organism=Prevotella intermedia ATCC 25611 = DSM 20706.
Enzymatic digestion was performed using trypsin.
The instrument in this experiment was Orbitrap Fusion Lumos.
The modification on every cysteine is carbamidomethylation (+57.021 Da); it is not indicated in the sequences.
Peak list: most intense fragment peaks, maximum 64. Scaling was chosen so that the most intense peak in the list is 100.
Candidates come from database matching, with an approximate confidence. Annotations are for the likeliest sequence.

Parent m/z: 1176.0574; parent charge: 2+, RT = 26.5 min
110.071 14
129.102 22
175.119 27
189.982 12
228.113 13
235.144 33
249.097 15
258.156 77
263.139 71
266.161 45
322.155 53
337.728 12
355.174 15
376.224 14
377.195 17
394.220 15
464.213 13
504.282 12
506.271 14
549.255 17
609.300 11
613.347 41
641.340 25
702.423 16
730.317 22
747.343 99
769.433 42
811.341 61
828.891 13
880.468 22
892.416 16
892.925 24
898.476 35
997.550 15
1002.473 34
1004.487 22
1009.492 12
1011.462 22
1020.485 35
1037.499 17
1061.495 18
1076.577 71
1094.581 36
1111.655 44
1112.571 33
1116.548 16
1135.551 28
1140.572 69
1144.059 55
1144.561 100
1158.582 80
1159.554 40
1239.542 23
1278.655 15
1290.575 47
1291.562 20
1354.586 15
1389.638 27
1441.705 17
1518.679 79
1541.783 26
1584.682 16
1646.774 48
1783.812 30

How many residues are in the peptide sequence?
Residues: 20.

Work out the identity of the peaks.
m/z 110.071: H immonium
m/z 175.119: y1
m/z 235.144: a2
m/z 258.156: y2-CH4SO
m/z 263.139: b2
m/z 322.155: y2
m/z 376.224: b3
m/z 394.220: int QHK
m/z 504.282: b4
m/z 613.347: a5
m/z 641.340: b5
m/z 747.343: y6-CH4SO
m/z 769.433: b6
m/z 811.341: y6
m/z 880.468: b7-H2O
m/z 898.476: b7
m/z 997.550: b8
m/z 1061.495: y10-CH4SO
m/z 1112.571: b9
m/z 1144.059: prec-CH4SO++
m/z 1144.561: prec-CH4SO++ isotope
m/z 1239.542: y11
m/z 1290.575: y12-CH4SO
m/z 1389.638: y13-CH4SO
m/z 1441.705: b13
m/z 1518.679: y14-CH4SO
m/z 1646.774: y15-CH4SO

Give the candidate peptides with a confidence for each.
YVLQHKEVDNGASVPYNDM(+15.99)R - 99%

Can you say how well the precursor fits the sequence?
Calculation gives m/z 1176.0579, hence an error of -0.4 ppm.

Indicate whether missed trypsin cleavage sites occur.
1 left uncut: after K6.